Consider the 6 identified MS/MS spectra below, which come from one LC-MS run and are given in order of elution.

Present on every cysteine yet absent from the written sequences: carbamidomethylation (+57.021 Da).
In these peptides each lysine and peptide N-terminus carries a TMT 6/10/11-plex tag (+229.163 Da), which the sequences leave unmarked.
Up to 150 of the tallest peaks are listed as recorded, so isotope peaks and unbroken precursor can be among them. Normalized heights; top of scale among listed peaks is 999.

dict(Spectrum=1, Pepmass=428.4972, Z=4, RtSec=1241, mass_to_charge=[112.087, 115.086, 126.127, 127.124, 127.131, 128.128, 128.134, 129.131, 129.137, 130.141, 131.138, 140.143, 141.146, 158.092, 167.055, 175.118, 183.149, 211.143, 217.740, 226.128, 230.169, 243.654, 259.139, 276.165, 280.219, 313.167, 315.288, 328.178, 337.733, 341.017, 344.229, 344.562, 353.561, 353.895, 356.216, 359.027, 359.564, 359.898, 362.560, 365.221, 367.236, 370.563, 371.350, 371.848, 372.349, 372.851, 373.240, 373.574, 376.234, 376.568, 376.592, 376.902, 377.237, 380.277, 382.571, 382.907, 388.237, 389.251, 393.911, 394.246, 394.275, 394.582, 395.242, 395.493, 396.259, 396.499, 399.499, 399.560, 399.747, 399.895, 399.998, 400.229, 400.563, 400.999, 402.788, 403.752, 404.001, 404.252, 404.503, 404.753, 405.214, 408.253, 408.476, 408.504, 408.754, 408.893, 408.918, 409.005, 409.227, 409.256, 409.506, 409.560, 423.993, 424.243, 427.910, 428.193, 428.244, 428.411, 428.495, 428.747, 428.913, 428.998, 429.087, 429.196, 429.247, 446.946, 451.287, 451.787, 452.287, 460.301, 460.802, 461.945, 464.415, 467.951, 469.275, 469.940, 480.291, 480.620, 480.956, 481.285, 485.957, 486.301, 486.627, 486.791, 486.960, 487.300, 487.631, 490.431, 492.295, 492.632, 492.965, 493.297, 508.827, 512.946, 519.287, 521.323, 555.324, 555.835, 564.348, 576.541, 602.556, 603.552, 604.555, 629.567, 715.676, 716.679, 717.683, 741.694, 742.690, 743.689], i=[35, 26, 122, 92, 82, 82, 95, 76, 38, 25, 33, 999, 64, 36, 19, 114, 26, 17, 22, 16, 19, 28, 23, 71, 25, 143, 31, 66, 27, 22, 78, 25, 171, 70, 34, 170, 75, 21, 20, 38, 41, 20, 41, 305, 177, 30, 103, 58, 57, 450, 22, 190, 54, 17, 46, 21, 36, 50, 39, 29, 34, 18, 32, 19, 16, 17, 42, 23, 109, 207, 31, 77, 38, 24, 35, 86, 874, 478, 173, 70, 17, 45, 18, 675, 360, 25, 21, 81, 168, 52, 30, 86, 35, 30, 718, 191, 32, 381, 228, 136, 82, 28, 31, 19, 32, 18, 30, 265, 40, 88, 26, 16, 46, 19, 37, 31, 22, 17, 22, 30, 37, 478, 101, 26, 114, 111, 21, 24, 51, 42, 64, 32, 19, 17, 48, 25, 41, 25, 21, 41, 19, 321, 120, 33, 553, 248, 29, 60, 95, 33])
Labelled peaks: 175.118 [y1] | 276.165 [y2] | 389.251 [y3] | 486.301 [y4] | 243.654 [y4++] | 337.733 [b2++] | 394.275 [b3++] | 451.787 [b4++] | 353.561 [b5+++] | 409.227 [b6+++] | 158.092 [y1-NH3] | 259.139 [y2-NH3] | 469.275 [y4-NH3] | 555.324 [y5-H3PO4] | 356.216 [y6-H3PO4++] | 521.323 [b5-NH3++] | 564.348 [b6-H3PO4++] | 404.001 [parent-H3PO4++++] | 423.993 [parent-H2O++++] | 424.243 [parent-NH3++++] | 428.495 [parent++++] | 112.087 [Imm-R-NH3] | 230.169 [tag ion] | 126.127 [reporter] | 127.124 [reporter] | 127.131 [reporter] | 128.128 [reporter] | 128.134 [reporter] | 129.131 [reporter] | 129.137 [reporter] | 130.141 [reporter] | 131.138 [reporter] | 353.895 [b5+++ 13C] | 404.252 [parent-H3PO4++++ 13C] | 404.503 [parent-H3PO4++++ 13C2] | 404.753 [parent-H3PO4++++ 13C3] | 409.560 [b6+++ 13C] | 428.747 [parent++++ 13C] | 428.998 [parent++++ 13C2] | 429.247 [parent++++ 13C3] | 452.287 [b4++ 13C]
Match: KSLDRS[Phospho]PLTR [99%]

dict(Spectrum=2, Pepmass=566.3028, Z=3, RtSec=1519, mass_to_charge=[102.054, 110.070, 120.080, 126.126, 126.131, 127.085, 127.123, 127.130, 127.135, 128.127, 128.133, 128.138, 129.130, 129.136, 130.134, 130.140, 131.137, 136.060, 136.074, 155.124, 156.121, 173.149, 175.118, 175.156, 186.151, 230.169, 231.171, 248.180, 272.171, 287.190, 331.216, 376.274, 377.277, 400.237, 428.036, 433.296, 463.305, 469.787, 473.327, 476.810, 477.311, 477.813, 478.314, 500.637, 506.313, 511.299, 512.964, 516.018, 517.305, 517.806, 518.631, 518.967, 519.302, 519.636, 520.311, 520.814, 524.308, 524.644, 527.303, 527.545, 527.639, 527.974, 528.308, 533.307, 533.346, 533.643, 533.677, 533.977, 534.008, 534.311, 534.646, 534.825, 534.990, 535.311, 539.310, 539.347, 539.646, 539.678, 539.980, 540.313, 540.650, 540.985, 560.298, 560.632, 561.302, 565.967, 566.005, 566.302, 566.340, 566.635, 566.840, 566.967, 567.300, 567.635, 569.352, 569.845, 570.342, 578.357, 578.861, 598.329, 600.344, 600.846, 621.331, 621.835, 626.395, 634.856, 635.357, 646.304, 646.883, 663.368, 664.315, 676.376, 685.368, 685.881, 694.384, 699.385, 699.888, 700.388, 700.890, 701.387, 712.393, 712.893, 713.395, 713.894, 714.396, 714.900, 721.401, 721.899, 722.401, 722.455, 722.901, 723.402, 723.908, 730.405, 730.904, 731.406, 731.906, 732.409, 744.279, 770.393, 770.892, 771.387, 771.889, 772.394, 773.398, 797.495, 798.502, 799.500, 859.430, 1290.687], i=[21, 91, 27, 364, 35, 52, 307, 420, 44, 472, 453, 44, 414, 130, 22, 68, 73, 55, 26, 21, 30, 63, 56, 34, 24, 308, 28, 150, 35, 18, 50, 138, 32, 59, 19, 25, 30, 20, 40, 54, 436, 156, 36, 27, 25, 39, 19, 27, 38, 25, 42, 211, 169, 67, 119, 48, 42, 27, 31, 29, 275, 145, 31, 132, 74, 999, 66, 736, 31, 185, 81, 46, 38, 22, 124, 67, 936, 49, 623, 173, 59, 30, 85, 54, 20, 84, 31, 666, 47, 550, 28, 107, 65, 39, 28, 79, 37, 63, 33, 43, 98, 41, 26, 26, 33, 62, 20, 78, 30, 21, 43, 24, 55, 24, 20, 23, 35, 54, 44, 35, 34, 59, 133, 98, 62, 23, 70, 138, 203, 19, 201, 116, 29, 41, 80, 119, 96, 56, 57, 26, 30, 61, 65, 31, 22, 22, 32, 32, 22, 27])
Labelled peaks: 376.274 [y1] | 477.311 [y4++] | 534.825 [y5++] | 600.344 [y6++] | 331.216 [b1] | 744.279 [b4] | 634.856 [y7-H3PO4++] | 400.237 [b2-H3PO4] | 646.304 [b4-H3PO4] | 533.643 [parent-H3PO4+++] | 560.298 [parent-H2O+++] | 566.302 [parent+++] | 136.074 [Imm-Y] | 230.169 [tag ion] | 126.126 [reporter] | 126.131 [reporter] | 127.123 [reporter] | 127.130 [reporter] | 127.135 [reporter] | 128.127 [reporter] | 128.133 [reporter] | 128.138 [reporter] | 129.130 [reporter] | 129.136 [reporter] | 130.134 [reporter] | 130.140 [reporter] | 131.137 [reporter] | 231.171 [tag ion 13C] | 377.277 [y1 13C] | 477.813 [y4++ 13C] | 478.314 [y4++ 13C2] | 533.977 [parent-H3PO4+++ 13C] | 534.311 [parent-H3PO4+++ 13C2] | 534.646 [parent-H3PO4+++ 13C3] | 560.632 [parent-H2O+++ 13C] | 566.635 [parent+++ 13C] | 566.967 [parent+++ 13C2] | 567.300 [parent+++ 13C3] | 600.846 [y6++ 13C] | 635.357 [y7-H3PO4++ 13C]
Match: TS[Phospho]MDGKYK [99%]

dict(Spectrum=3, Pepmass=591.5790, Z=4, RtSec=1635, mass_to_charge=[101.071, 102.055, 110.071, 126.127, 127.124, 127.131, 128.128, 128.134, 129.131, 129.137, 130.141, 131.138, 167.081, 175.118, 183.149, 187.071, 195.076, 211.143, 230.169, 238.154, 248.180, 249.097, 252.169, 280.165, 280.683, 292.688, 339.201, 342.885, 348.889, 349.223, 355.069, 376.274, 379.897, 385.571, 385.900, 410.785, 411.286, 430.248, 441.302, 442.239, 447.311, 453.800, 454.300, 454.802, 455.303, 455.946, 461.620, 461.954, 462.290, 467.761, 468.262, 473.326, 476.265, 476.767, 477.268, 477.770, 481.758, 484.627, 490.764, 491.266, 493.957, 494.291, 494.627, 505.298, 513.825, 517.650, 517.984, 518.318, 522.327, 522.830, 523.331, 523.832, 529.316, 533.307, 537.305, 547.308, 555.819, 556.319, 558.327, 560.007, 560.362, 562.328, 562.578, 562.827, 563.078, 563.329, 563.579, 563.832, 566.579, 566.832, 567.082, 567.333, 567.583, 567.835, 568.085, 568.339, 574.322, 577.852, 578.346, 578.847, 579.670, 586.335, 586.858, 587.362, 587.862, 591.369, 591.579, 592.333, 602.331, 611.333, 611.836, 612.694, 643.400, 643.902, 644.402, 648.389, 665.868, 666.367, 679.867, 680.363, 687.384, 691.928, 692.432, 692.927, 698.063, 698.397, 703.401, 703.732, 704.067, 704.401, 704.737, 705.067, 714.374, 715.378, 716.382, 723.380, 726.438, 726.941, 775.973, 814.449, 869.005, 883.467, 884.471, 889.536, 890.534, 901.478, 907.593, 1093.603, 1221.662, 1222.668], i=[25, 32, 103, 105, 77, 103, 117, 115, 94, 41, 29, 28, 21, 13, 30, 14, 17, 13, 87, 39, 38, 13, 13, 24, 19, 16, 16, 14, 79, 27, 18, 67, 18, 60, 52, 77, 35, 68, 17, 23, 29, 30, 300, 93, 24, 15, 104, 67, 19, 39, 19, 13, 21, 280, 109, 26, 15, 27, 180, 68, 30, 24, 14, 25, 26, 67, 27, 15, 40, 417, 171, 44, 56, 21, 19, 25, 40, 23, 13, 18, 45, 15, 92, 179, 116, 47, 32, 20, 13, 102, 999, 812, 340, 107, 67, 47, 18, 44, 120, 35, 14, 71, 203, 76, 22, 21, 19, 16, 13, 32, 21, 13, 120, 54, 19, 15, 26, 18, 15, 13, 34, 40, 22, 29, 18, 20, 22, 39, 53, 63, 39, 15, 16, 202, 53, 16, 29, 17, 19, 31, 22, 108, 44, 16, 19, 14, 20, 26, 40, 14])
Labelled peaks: 376.274 [y1] | 410.785 [y3++] | 907.593 [y4] | 454.300 [y4++] | 522.830 [y5++] | 348.889 [y5+++] | 586.858 [y6++] | 643.400 [y7++] | 691.928 [y8++] | 461.620 [y8+++] | 430.248 [b2] | 529.316 [b3] | 586.335 [b4] | 715.378 [b5] | 814.449 [b6] | 513.825 [y5-H2O++] | 577.852 [y6-H2O++] | 578.346 [y6-NH3++] | 726.438 [y9-H3PO4++] | 775.973 [y10-H3PO4++] | 869.005 [y12-H3PO4++] | 883.467 [b7-H3PO4] | 1093.603 [b9-H3PO4] | 1221.662 [b10-H3PO4] | 679.867 [b11-H3PO4++] | 723.380 [b12-H3PO4++] | 687.384 [a5] | 567.082 [parent-H3PO4++++] | 591.579 [parent++++] | 183.149 [internal PL-CO] | 187.071 [internal GE] | 211.143 [internal PL] | 339.201 [internal PLQ] | 101.071 [Imm-Q] | 102.055 [Imm-E] | 110.071 [Imm-H] | 230.169 [tag ion] | 126.127 [reporter] | 127.124 [reporter] | 127.131 [reporter] | 128.128 [reporter] | 128.134 [reporter] | 129.131 [reporter] | 129.137 [reporter] | 130.141 [reporter] | 131.138 [reporter] | 349.223 [y5+++ 13C] | 411.286 [y3++ 13C] | 454.802 [y4++ 13C] | 455.303 [y4++ 13C2] | 461.954 [y8+++ 13C] | 462.290 [y8+++ 13C2] | 523.331 [y5++ 13C] | 523.832 [y5++ 13C2] | 567.333 [parent-H3PO4++++ 13C] | 567.583 [parent-H3PO4++++ 13C2] | 567.835 [parent-H3PO4++++ 13C3] | 578.847 [y6-NH3++ 13C] | 587.362 [y6++ 13C] | 587.862 [y6++ 13C2] | 643.902 [y7++ 13C] | 644.402 [y7++ 13C2] | 680.363 [b11-H3PO4++ 13C] | 692.432 [y8++ 13C] | 692.927 [y8++ 13C2] | 716.382 [b5 13C] | 726.941 [y9-H3PO4++ 13C] | 884.471 [b7-H3PO4 13C] | 1222.668 [b10-H3PO4 13C]
Match: AEVGEVS[Phospho]PLQHSSKK [99%]

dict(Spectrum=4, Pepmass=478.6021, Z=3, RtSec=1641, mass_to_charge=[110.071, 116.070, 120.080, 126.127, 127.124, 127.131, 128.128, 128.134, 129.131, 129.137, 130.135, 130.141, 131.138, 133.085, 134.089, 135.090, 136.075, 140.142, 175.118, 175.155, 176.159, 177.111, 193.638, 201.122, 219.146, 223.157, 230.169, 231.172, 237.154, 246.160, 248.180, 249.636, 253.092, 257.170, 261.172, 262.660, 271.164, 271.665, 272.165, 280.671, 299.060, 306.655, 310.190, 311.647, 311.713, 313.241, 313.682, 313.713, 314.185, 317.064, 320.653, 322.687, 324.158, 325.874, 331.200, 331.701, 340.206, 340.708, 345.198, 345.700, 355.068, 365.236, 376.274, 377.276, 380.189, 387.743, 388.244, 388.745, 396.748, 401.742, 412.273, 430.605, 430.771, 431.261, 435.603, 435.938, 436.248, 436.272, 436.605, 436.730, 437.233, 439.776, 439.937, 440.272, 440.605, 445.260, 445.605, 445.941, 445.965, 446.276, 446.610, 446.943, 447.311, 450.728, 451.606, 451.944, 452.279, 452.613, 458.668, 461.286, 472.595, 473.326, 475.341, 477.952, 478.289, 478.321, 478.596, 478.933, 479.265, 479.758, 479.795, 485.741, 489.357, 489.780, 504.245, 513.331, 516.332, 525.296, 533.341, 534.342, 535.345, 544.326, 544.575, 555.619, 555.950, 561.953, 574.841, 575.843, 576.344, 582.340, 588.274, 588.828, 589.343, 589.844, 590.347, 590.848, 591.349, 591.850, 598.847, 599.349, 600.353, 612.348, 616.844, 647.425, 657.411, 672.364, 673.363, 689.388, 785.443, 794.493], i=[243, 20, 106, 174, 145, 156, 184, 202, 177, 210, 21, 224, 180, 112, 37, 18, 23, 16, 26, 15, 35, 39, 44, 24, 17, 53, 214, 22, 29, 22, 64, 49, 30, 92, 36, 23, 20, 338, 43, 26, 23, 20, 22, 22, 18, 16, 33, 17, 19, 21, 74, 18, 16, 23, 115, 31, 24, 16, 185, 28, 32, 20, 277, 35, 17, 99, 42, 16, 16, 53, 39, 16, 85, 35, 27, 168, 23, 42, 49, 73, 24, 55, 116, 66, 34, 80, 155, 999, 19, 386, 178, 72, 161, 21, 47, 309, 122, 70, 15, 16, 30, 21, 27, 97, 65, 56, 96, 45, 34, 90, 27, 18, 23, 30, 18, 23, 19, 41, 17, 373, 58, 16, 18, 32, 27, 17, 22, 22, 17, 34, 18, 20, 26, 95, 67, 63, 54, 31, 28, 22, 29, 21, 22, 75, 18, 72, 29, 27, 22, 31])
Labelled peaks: 376.274 [y1] | 447.311 [y2] | 534.342 [y3] | 647.425 [y4] | 794.493 [y5] | 193.638 [b1++] | 237.154 [b2++] | 320.653 [b3++] | 450.728 [b5++] | 516.332 [y3-H2O] | 271.665 [b3-H3PO4++] | 311.647 [b3-H2O++] | 689.388 [b4-H3PO4] | 345.198 [b4-H3PO4++] | 401.742 [b5-H3PO4++] | 445.260 [b6-H3PO4++] | 445.941 [parent-H3PO4+++] | 472.595 [parent-H2O+++] | 478.596 [parent+++] | 201.122 [internal LS] | 120.080 [Imm-F] | 230.169 [tag ion] | 126.127 [reporter] | 127.124 [reporter] | 127.131 [reporter] | 128.128 [reporter] | 128.134 [reporter] | 129.131 [reporter] | 129.137 [reporter] | 130.135 [reporter] | 130.141 [reporter] | 131.138 [reporter] | 231.172 [tag ion 13C] | 272.165 [b3-H3PO4++ 13C] | 345.700 [b4-H3PO4++ 13C] | 377.276 [y1 13C] | 446.276 [parent-H3PO4+++ 13C] | 446.610 [parent-H3PO4+++ 13C2] | 446.943 [parent-H3PO4+++ 13C3] | 478.933 [parent+++ 13C] | 479.265 [parent+++ 13C2] | 535.345 [y3 13C]
Match: RSS[Phospho]FLSAK [90%] or RS[Phospho]SFLSAK [10%]
Positional isomers that this scan does not fully resolve.

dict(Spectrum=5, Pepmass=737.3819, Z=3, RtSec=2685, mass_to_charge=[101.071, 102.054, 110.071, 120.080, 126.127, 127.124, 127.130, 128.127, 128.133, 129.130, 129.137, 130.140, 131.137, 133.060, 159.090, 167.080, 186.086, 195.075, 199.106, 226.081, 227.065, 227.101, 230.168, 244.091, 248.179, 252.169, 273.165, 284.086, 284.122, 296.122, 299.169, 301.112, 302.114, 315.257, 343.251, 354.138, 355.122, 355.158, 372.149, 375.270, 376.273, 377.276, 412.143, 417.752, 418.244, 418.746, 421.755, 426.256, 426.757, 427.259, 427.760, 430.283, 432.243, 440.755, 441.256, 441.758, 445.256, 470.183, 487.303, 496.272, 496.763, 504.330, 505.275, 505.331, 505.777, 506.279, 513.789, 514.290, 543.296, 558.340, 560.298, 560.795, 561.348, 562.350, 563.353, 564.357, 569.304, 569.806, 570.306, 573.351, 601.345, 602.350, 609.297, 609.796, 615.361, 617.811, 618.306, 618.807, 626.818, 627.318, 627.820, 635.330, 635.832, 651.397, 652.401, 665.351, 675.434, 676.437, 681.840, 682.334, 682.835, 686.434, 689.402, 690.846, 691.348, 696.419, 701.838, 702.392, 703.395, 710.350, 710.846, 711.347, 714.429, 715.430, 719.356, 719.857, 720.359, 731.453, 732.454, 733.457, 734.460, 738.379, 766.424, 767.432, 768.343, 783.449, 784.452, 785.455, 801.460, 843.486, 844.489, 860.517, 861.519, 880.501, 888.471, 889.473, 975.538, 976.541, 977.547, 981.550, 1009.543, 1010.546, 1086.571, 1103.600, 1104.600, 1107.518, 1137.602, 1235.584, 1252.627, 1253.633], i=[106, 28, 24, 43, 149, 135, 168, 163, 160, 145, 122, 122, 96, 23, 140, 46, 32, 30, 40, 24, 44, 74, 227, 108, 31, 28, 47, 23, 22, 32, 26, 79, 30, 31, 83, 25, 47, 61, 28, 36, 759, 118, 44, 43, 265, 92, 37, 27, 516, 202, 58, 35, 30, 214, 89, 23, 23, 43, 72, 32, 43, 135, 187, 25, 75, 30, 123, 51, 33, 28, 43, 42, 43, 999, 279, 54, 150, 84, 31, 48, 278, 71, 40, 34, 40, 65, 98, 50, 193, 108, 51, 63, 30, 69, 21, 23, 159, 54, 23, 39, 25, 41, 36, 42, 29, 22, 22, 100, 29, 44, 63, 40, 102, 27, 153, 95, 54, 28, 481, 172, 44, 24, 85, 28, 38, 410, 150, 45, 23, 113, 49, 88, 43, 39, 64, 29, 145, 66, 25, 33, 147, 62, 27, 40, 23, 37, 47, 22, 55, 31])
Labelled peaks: 376.273 [y1] | 562.350 [y2] | 675.434 [y3] | 732.454 [y4] | 860.517 [y5] | 975.538 [y6] | 1103.600 [y7] | 665.351 [y9++] | 343.251 [b1] | 430.283 [b2] | 487.303 [b3] | 601.345 [b4] | 714.429 [b5] | 1107.518 [b8] | 1235.584 [b9] | 273.165 [y2-NH3++] | 843.486 [y5-NH3] | 1086.571 [y7-NH3] | 543.296 [y7-H2O++] | 696.419 [b5-H2O] | 783.449 [b6-H3PO4] | 880.501 [b7-H3PO4] | 1009.543 [b8-H3PO4] | 1137.602 [b9-H3PO4] | 1252.627 [b10-H3PO4] | 315.257 [a1] | 573.351 [a4] | 686.434 [a5] | 186.086 [internal QG] | 199.106 [internal PE-CO] | 227.101 [internal PE] | 244.091 [internal QD] | 299.169 [internal QGL] | 301.112 [internal DQG] | 355.158 [internal PEQ] | 372.149 [internal QDQ] | 470.183 [internal PEQD] | 101.071 [Imm-Q] | 102.054 [Imm-E] | 159.090 [Imm-W] | 230.168 [tag ion] | 126.127 [reporter] | 127.124 [reporter] | 127.130 [reporter] | 128.127 [reporter] | 128.133 [reporter] | 129.130 [reporter] | 129.137 [reporter] | 130.140 [reporter] | 131.137 [reporter] | 302.114 [internal DQG 13C] | 377.276 [y1 13C] | 563.353 [y2 13C] | 564.357 [y2 13C2] | 602.350 [b4 13C] | 676.437 [y3 13C] | 715.430 [b5 13C] | 733.457 [y4 13C] | 734.460 [y4 13C2] | 784.452 [b6-H3PO4 13C] | 785.455 [b6-H3PO4 13C2] | 844.489 [y5-NH3 13C] | 861.519 [y5 13C] | 976.541 [y6 13C] | 977.547 [y6 13C2] | 1010.546 [b8-H3PO4 13C] | 1104.600 [y7 13C] | 1253.633 [b10-H3PO4 13C]
Match: ISGNLS[Phospho]PEQDQGLWK [99%]

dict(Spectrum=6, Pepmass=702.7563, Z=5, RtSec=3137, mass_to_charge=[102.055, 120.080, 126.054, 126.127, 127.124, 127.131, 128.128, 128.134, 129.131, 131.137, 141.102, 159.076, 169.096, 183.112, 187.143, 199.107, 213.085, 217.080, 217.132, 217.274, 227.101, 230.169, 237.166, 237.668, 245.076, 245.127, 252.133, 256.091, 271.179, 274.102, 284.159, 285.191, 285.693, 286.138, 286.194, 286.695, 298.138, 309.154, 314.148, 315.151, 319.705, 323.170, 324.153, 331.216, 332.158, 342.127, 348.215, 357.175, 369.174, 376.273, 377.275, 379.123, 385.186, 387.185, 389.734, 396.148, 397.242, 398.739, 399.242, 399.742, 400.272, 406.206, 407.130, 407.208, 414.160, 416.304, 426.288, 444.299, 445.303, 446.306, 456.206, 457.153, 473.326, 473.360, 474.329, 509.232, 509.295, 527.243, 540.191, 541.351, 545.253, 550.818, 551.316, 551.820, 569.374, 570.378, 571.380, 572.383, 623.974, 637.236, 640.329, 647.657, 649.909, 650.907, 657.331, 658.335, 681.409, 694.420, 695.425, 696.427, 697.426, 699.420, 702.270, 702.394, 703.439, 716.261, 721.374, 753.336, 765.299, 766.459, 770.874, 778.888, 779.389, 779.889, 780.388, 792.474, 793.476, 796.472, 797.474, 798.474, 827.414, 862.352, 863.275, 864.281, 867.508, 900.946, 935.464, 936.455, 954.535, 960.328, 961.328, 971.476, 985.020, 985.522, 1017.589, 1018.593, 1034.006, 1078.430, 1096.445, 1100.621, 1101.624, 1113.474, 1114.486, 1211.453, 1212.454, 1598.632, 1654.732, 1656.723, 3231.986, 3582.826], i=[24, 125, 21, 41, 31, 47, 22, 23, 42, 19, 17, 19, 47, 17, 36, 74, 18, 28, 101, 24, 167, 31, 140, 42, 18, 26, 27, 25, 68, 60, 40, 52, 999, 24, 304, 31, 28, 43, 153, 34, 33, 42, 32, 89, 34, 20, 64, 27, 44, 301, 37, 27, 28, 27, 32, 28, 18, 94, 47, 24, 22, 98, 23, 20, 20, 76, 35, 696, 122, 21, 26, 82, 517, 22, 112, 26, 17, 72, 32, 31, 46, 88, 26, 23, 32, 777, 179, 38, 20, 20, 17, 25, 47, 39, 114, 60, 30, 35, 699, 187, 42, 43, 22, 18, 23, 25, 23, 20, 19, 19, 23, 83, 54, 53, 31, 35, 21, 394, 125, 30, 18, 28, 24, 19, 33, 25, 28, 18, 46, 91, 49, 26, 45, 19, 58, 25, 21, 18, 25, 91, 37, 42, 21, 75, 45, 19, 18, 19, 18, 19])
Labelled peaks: 376.273 [y1] | 473.326 [y2] | 237.166 [y2++] | 570.378 [y3] | 285.693 [y3++] | 699.420 [y4] | 796.472 [y5] | 398.739 [y5++] | 867.508 [y6] | 954.535 [y7] | 331.216 [b1] | 444.299 [b2] | 541.351 [b3] | 695.425 [b5] | 792.474 [b6] | 1017.589 [b8] | 1654.732 [b13] | 681.409 [y4-H2O] | 389.734 [y5-H2O++] | 426.288 [b2-H2O] | 1100.621 [b9-H3PO4] | 416.304 [a2] | 141.102 [internal AP-CO] | 159.076 [internal SA] | 169.096 [internal AP] | 199.107 [internal PE-CO] | 213.085 [internal PD] | 217.080 [internal DT] | 217.132 [internal PF-CO] | 227.101 [internal PE] | 245.076 [internal DE] | 245.127 [internal PF] | 252.133 [internal PPG] | 256.091 [internal GDT-H2O] | 274.102 [internal GDT] | 286.138 [internal LGD] | 298.138 [internal APE] | 314.148 [internal PFS-H2O] | 323.170 [internal PPQ] | 324.153 [internal PEP] | 332.158 [internal PFS] | 342.127 [internal PDE] | 357.175 [internal ALGD] | 387.185 [internal LGDT] | 407.130 [internal PQT[Phospho]] | 457.153 [internal PDED] | 716.261 [internal PPQT[Phospho]PD] | 102.055 [Imm-E] | 120.080 [Imm-F] | 230.169 [tag ion] | 126.127 [reporter] | 127.124 [reporter] | 127.131 [reporter] | 128.128 [reporter] | 128.134 [reporter] | 129.131 [reporter] | 131.137 [reporter] | 237.668 [y2++ 13C] | 286.194 [y3++ 13C] | 286.695 [y3++ 13C2] | 315.151 [internal PFS-H2O 13C] | 377.275 [y1 13C] | 399.242 [y5++ 13C] | 399.742 [y5++ 13C2] | 445.303 [b2 13C] | 446.306 [b2 13C2] | 474.329 [y2 13C] | 571.380 [y3 13C] | 572.383 [y3 13C2] | 696.427 [b5 13C] | 697.426 [b5 13C2] | 793.476 [b6 13C] | 797.474 [y5 13C] | 798.474 [y5 13C2] | 1018.593 [b8 13C] | 1101.624 [b9-H3PO4 13C]
Match: TIPPGPPQT[Phospho]PDEDPFSALGDTLSAPEPPK [99%]

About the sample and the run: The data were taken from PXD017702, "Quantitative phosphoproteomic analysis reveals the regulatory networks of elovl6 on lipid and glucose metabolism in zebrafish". Sample origin: Danio rerio. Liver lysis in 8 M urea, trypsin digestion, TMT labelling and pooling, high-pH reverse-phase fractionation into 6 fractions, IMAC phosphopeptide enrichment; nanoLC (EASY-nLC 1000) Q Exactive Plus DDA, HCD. Conditions of this sample: material: liver; extract: IMAC phosphopeptide enrichment; tmt mix: wild type and elovl6 knockout livers. Digest: trypsin. Instrument: Q Exactive Plus, HCD.